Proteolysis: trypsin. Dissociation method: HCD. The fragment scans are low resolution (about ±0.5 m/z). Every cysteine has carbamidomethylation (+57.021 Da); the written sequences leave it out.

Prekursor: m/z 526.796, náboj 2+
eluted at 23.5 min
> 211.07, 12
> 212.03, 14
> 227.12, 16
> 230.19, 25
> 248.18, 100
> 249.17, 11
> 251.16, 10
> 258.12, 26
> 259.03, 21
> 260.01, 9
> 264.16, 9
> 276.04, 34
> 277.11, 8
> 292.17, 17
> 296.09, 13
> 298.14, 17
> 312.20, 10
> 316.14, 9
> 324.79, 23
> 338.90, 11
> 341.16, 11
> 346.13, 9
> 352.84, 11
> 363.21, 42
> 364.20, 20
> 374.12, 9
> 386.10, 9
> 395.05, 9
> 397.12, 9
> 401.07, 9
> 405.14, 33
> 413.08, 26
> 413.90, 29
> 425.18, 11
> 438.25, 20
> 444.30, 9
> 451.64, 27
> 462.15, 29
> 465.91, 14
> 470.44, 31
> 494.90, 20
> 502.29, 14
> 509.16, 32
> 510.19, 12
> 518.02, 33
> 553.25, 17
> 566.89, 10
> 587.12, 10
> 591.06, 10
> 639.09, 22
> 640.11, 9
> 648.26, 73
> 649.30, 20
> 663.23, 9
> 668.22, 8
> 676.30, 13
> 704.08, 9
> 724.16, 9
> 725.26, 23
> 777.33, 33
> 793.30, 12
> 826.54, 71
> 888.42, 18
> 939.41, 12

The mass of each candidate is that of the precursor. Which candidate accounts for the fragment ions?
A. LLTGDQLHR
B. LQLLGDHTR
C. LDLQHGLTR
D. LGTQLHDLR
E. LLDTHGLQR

A, LLTGDQLHR. Count the b and y ions that match: 12 for A, 7 for B, 6 for C, 2 for D and 5 for E.

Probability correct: 99%
Assigned peaks:
  826.54 y7
  363.21 y6²⁺
  518.02 precursor-H2O²⁺
  470.44 y8²⁺
  413.90 y7²⁺
  725.26 y6
  553.25 y4
  227.12 b2
  939.41 y8
  425.18 y3
  312.20 y2
  668.22 y5